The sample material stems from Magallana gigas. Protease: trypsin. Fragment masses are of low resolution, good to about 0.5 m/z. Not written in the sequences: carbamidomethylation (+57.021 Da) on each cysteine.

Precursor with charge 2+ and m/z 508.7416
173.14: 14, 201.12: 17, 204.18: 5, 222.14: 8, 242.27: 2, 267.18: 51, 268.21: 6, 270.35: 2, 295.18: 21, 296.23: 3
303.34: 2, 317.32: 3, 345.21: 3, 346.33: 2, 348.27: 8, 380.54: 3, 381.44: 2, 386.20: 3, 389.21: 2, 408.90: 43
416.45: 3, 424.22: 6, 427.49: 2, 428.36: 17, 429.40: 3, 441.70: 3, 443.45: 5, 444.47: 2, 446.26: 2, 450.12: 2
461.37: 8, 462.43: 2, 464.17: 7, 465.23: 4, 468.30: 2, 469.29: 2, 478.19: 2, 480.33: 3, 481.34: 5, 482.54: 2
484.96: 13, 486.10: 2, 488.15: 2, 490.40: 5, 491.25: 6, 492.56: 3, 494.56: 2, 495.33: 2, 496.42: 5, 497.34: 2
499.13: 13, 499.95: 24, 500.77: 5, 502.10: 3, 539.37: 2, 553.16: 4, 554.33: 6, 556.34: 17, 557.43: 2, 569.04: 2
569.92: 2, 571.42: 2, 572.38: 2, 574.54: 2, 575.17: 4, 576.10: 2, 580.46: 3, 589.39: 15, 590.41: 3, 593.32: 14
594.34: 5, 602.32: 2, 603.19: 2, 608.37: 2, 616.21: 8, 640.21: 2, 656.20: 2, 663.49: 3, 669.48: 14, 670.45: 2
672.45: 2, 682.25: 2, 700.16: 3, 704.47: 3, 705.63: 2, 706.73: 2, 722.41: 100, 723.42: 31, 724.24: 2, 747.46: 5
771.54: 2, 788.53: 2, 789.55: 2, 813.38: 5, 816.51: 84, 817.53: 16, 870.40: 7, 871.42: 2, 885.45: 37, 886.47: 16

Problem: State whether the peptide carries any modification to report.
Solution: Modifications to report: none.

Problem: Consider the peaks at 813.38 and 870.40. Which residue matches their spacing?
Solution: A residue mass of 57.02, that of glycine (G), matches the observed gap of 57.02.

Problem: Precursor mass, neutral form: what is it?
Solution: Multiplying (m/z − 1.00728) by 2 gives a neutral mass of 1015.469 Da.

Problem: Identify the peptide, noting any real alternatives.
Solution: MYEEFLGK, near certain, 99%

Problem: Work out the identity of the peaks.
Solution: y2+ = 204.18, y3+ = 317.32, y5+ = 593.32, y6+ = 722.41, y7+ = 885.45, b2+ = 295.18, b3+ = 424.22, b4+ = 553.16, b6+ = 813.38, b7+ = 870.40, y6-H2O+ = 704.47, a2+ = 267.18, precursor-H2O++ = 499.95, y5+ iso1 = 594.34, y6+ iso1 = 723.42, b7+ iso1 = 871.42, y7+ iso1 = 886.47

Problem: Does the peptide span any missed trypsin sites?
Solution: None present.

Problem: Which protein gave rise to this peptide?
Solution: cAMP-dependent protein kinase regulatory subunit (CGI_10010758, K1RXA0), residues 271 to 278 (shared; other genes: 7).